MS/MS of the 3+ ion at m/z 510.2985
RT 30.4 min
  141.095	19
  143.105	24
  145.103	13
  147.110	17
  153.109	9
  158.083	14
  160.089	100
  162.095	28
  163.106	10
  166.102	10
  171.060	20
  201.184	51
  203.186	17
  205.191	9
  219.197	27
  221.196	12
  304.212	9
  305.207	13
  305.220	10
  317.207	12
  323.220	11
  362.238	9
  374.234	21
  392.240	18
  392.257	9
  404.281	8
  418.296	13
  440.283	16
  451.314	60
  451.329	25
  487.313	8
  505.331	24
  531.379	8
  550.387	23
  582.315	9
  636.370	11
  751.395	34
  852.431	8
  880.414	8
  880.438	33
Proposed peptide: (+304.21)-SLMDEVVK(+304.21), almost certain, 99%
Modified residues: an iTRAQ 8-plex tag on the N-terminus and an iTRAQ 8-plex tag on K8
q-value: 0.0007
Observed mass: 1527.874 Da
Order taken from the database: none
Peak identities:
* 392.24 = b1
* 451.31 = y1
* 487.31 = b2-H2O
* 505.33 = b2
* 550.39 = y2
* 636.37 = b3
* 751.40 = b4
* 880.44 = b5

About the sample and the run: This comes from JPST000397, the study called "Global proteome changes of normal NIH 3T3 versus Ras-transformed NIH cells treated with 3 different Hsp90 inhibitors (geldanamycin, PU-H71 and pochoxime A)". The material is from Mus musculus. For digestion, trypsin was used. Analysis was carried out on TripleTOF 5600.